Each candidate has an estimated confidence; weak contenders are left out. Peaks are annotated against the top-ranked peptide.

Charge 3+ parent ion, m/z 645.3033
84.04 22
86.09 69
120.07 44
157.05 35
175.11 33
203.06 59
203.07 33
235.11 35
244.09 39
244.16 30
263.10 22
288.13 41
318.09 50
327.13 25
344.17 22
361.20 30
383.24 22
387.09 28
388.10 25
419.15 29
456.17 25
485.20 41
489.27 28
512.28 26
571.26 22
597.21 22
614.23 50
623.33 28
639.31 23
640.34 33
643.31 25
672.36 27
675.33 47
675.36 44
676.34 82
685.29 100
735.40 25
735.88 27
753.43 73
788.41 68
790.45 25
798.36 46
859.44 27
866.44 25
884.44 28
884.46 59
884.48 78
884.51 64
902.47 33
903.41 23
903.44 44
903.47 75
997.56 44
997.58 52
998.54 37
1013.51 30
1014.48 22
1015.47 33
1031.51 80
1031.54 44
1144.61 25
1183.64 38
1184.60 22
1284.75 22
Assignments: {"383.24": "y3 +HVK", "512.28": "y4 +E", "640.34": "y5 +Q", "753.43": "y6 +I", "884.46": "y7 +M", "997.56": "y8 +I", "1183.64": "y9 +W", "866.44": "y14++", "318.09": "b3 +SDD", "735.40": "y6-H2O", "639.31": "prec-H2O+++"}
Candidate: SDDFGQTWIMIQEHVK
ID confidence: 99%
PTMs: none
Intensity explained: 17%
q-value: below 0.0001
Protein match: Sortilin-related receptor (SORL1, Q92673)
Residues: 234-249
Taxon: Homo sapiens
Precursor neutral mass: 1932.888 Da
Order not shown by the fragments: S1-D2, F4-T7, H14-K16

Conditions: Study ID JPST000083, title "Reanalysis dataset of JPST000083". The sample was obtained from Homo sapiens. The proteins had been digested by trypsin. Spectrometer: TripleTOF 5600.